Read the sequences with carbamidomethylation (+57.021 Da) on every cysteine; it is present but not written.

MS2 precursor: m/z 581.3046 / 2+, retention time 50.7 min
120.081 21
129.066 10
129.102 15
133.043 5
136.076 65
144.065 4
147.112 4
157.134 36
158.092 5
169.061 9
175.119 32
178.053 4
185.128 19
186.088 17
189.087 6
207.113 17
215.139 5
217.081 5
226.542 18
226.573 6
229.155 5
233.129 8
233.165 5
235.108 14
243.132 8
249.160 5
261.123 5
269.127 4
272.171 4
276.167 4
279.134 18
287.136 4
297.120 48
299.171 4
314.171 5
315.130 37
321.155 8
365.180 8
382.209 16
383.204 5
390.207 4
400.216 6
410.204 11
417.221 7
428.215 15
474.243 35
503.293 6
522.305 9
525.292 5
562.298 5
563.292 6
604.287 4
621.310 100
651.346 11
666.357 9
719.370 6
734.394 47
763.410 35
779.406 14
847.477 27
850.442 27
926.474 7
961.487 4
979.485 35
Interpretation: EGQLIFGGNAR
Certainty: 0.99
Mods: none | Calculated monoisotopic mass: 1160.5938 Da | Error: +0.7 ppm | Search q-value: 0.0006 | From protein: L-glutamate gamma-semialdehyde dehydrogenase (pruA, A0ABX5QSU3) | Residues: 389-399 | Species: Fervidobacterium changbaicum | Precursor neutral mass: 1160.595 Da
Peak identities:
ion	m/z
y1	175.119
y4	417.221
y5	474.243
y6	621.310
y7	734.394
y8	847.477
b3	315.130
b4	428.215
y1-17	158.092
y6-17	604.287
b2-18	169.061
b3-18	297.120
b4-18	410.204
a3	287.136
a4	400.216
internal-GQ	186.088
internal-GQL	299.171
F immonium	120.081

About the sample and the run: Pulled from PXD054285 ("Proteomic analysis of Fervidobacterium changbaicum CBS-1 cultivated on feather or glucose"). Species: Fervidobacterium changbaicum. Sample details: strain: CBS-1; genome: CP026721. Digestion of the proteins employed trypsin. MS instrument: Orbitrap Exploris 480.